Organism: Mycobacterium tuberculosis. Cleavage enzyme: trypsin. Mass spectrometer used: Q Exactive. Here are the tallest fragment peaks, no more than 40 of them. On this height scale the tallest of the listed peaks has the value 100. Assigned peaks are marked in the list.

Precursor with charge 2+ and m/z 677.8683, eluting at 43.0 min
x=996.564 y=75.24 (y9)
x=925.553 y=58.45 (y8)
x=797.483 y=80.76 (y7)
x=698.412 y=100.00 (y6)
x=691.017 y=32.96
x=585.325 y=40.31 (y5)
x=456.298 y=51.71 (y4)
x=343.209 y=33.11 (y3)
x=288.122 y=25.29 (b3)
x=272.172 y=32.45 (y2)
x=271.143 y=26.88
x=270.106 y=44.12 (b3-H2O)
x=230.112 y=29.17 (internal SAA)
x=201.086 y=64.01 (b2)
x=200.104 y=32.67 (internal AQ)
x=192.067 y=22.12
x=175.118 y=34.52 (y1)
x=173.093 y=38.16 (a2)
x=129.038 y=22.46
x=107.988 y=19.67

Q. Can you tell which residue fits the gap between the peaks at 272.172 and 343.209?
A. Taking the difference yields 71.037, in agreement with alanine (A), residue mass 71.037.

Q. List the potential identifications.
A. AESAAQVIELAPR (confidence 99%)

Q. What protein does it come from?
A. Citrate lyase subunit beta-like protein (citE, P9WPE1), residues 93 to 105.

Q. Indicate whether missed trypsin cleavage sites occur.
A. No missed cleavages.

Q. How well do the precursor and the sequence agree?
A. The expected m/z is 677.8699, making the error -2.3 ppm.

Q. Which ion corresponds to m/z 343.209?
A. m/z 343.209: y3, the last 3 residues (APR), charge 1+.